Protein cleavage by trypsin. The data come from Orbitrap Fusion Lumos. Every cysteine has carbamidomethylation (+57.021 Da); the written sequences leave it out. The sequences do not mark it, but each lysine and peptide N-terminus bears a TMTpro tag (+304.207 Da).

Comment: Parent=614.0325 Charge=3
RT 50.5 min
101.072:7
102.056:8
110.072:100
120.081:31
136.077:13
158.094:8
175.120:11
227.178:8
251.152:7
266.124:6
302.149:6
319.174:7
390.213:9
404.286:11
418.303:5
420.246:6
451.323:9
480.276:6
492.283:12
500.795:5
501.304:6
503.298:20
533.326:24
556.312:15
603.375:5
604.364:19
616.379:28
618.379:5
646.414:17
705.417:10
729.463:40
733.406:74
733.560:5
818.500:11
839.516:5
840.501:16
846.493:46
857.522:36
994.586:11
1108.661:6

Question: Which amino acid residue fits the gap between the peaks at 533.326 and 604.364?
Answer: The gap is 71.038, which matches alanine (A), residue mass 71.037.

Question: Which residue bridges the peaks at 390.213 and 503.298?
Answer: Taking the difference yields 113.085, in agreement with leucine or isoleucine (L/I), residue mass 113.084.

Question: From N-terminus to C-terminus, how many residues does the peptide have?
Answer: Residues: 14.

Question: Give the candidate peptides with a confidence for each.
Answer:
1. VEAELHQLLLASGR: fairly confident

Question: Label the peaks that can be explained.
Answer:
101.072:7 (Imm-Q)
102.056:8 (Imm-E)
110.072:100 (Imm-H)
120.081:31 (?)
136.077:13 (?)
158.094:8 (y1-NH3)
175.120:11 (y1)
227.178:8 (int(LL))
251.152:7 (int(LH))
266.124:6 (int(HQ))
302.149:6 (y3-NH3)
319.174:7 (y3)
390.213:9 (y4)
404.286:11 (b1)
418.303:5 (?)
420.246:6 (?)
451.323:9 (?)
480.276:6 (?)
492.283:12 (b6^2)
500.795:5 (?)
501.304:6 (?)
503.298:20 (y5)
533.326:24 (b2)
556.312:15 (b7^2)
603.375:5 (?)
604.364:19 (b3)
616.379:28 (y6)
618.379:5 (?)
646.414:17 (?)
705.417:10 (a4)
729.463:40 (y7)
733.406:74 (b4)
733.560:5 (?)
818.500:11 (a5)
839.516:5 (y8-H2O)
840.501:16 (y8-NH3)
846.493:46 (b5)
857.522:36 (y8)
994.586:11 (y9)
1108.661:6 (?)

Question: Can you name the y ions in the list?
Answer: y1, y3, y4, y5, y6, y7, y8 and y9.

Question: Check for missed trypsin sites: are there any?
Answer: None present.

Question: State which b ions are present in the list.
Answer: b1, b2, b3, b4, b5, b6 and b7.

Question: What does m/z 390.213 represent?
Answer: The m/z 390.213 peak is y4, meaning the last 4 residues (ASGR), charge 1+.